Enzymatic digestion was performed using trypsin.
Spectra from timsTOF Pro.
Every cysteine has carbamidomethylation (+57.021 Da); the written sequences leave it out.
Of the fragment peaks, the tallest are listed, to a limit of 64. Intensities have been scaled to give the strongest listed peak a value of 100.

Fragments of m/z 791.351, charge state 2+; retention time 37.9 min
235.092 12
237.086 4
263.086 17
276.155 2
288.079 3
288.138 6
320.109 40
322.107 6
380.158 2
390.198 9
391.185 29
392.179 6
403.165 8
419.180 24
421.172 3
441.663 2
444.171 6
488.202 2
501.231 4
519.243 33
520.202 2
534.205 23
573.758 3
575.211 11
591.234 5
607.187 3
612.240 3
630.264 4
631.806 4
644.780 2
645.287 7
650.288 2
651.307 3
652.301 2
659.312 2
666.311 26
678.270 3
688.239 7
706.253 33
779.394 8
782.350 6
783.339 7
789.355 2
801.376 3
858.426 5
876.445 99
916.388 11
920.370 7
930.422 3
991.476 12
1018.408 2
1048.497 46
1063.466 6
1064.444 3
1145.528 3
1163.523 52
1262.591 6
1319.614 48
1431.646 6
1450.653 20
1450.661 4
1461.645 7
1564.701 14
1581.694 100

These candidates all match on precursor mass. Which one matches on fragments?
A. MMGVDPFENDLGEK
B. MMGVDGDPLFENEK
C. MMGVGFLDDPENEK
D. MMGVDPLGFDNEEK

B: MMGVDGDPLFENEK.

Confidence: confident
Ion assignments:
235.09  a2
263.09  b2
276.16  y2
288.14  internal MGV
320.11  b3
390.20  y3
391.19  a4
403.17  internal MGVD
419.18  b4
501.23  y4-H2O
519.24  y4
520.20  internal FENE
534.21  b5
573.76  y10-NH3^2+
591.23  b6
631.81  y11^2+
651.31  y12-H2O^2+
666.31  y5
688.24  b7-H2O
706.25  b7
779.39  y6
782.35  prec-H2O^2+
858.43  y7-H2O
876.45  y7
916.39  b9
991.48  y8
1048.50  y9
1063.47  b10
1163.52  y10
1262.59  y11
1319.61  y12
1450.65  y13
1581.69  prec